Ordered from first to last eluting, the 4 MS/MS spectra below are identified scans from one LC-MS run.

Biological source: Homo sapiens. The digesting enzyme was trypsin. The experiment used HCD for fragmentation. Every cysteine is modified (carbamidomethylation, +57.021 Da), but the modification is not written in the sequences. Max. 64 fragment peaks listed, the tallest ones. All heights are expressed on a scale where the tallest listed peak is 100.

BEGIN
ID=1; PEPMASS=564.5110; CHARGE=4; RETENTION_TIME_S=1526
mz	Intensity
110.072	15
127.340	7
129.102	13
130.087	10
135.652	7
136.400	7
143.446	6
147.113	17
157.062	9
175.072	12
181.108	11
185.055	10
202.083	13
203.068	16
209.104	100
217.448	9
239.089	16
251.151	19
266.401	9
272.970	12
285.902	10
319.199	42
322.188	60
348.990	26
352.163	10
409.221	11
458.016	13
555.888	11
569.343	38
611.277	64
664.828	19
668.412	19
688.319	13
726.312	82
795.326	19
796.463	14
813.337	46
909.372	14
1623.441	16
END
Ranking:
* AHLSSDDSNSN(deam)GDSAQVHIATK, probability 0.98
Assignments: [(147.113, "y1"), (319.199, "y3"), (569.343, "y5"), (668.412, "y6"), (796.463, "y7"), (664.828, "y13++"), (209.104, "b2"), (322.188, "b3"), (409.221, "b4"), (611.277, "b6"), (726.312, "b7"), (813.337, "b8"), (129.102, "y1-H2O"), (130.087, "y1-NH3"), (795.326, "b8-H2O"), (909.372, "b9-H2O"), (181.108, "a2"), (157.062, "int(SS-H2O)"), (175.072, "int(SS)"), (185.055, "int(SD-H2O)"), (202.083, "int(SN)"), (203.068, "int(SD)"), (251.151, "int(HL)"), (110.072, "H immonium")]

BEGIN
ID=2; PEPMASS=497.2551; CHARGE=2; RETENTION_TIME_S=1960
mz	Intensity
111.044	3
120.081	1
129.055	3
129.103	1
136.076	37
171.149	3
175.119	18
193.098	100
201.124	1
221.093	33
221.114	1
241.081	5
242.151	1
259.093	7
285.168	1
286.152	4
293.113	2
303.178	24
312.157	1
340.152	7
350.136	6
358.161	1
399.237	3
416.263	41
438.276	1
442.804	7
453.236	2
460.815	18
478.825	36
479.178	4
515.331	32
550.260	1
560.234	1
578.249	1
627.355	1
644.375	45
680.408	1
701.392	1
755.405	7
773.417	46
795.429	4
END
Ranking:
* GYEEVLQR, probability 0.99
Assignments: [(175.119, "y1"), (303.178, "y2"), (416.263, "y3"), (515.331, "y4"), (644.375, "y5"), (773.417, "y6"), (221.093, "b2"), (350.136, "b3"), (479.178, "b4"), (578.249, "b5"), (285.168, "y2-H2O"), (286.152, "y2-NH3"), (399.237, "y3-NH3"), (755.405, "y6-H2O"), (560.234, "b5-H2O"), (193.098, "a2"), (241.081, "int(EE-H2O)"), (242.151, "int(LQ)"), (259.093, "int(EE)"), (293.113, "int(YE)"), (340.152, "int(EEV-H2O)"), (358.161, "int(EEV)"), (136.076, "Y immonium")]

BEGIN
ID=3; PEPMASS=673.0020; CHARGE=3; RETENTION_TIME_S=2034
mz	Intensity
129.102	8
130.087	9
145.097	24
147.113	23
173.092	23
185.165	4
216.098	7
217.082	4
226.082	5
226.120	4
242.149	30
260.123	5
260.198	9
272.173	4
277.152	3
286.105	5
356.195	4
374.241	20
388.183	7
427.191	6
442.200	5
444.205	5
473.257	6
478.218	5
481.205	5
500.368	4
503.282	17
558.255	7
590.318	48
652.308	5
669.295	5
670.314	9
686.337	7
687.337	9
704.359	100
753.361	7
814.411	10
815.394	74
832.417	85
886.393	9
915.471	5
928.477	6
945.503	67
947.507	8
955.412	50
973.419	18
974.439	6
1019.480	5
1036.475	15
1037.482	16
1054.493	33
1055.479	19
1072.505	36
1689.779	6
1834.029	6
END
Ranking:
* TASQGPQTDSVIQNSENIK, probability 0.99
Assignments: [(147.113, "y1"), (260.198, "y2"), (374.241, "y3"), (503.282, "y4"), (590.318, "y5"), (704.359, "y6"), (832.417, "y7"), (945.503, "y8"), (473.257, "y8++"), (173.092, "b2"), (260.123, "b3"), (388.183, "b4"), (670.314, "b7"), (886.393, "b9"), (973.419, "b10"), (1072.505, "b11"), (129.102, "y1-H2O"), (130.087, "y1-NH3"), (686.337, "y6-H2O"), (687.337, "y6-NH3"), (814.411, "y7-H2O"), (928.477, "y8-NH3"), (427.191, "b5-H2O"), (652.308, "b7-H2O"), (753.361, "b8-H2O"), (955.412, "b10-H2O"), (1054.493, "b11-H2O"), (1055.479, "b11-NH3"), (145.097, "a2"), (216.098, "int(SQ)"), (217.082, "int(TD)"), (226.120, "int(PQ)"), (242.149, "int(IQ)"), (356.195, "int(IQN)")]

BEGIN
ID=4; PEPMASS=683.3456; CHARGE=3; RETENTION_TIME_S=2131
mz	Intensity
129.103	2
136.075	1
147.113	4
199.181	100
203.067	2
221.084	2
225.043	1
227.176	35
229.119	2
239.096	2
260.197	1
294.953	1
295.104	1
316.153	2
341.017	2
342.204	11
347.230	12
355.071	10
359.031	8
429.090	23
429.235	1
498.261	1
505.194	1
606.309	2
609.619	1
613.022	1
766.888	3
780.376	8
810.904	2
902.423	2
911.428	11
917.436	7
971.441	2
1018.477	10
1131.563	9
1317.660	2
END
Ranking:
* LIDSSGSASVLTHSSSGN(deam)SLK, probability 0.99
Assignments: [(147.113, "y1"), (260.197, "y2"), (347.230, "y3"), (606.309, "y6"), (780.376, "y8"), (917.436, "y9"), (1018.477, "y10"), (1131.563, "y11"), (1317.660, "y13"), (766.888, "y16++"), (911.428, "y19++"), (227.176, "b2"), (342.204, "b3"), (429.235, "b4"), (129.103, "y1-H2O"), (902.423, "y19-H2O++"), (498.261, "b5-H2O"), (199.181, "a2"), (203.067, "int(DS)"), (229.119, "int(ID)"), (316.153, "int(IDS)")]